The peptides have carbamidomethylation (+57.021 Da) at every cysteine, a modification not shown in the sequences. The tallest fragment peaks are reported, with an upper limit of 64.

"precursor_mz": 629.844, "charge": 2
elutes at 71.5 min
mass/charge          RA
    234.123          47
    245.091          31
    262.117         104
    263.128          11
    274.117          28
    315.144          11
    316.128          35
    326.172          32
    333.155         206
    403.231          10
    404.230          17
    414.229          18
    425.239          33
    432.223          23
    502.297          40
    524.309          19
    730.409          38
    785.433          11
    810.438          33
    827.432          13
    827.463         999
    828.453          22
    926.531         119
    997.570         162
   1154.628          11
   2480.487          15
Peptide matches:
1. NFAVPVEVVER (99%)
Modified residues: none; Formula: C57H91N15O17; Calculated mass: 1257.6717 Da; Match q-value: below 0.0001; Protein match: Nuclease 1, mitochondrial (pnu1, Q10480); Taxon: Schizosaccharomyces pombe; Neutral mass: 1257.673 Da; Order not shown by the fragments: N1-F2, V6-E7, V9-R11
Fragment assignments: a(2) at 234.123, b(2)-NH3 at 245.091, b(2) at 262.117, b(3)-H2O at 315.144, b(3)-NH3 at 316.128, int. PVE at 326.172, b(3) at 333.155, y(3) at 403.231, a(4) at 404.230, y(7)^2 at 414.229, int. VPVE at 425.239, b(4) at 432.223, y(4) at 502.297, int. PVEVV at 524.309, y(6) at 730.409, y(7)-NH3 at 810.438, y(7) at 827.463, y(8) at 926.531, y(9) at 997.570

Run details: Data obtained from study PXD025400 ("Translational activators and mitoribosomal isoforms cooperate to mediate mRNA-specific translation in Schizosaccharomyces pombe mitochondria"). Taxon: Schizosaccharomyces pombe 927. Conditions of this sample: material: mitochondria; extract: anti-cMyc immunoprecipitate. Enzymatic digestion was performed using trypsin. The spectra were recorded on timsTOF Pro.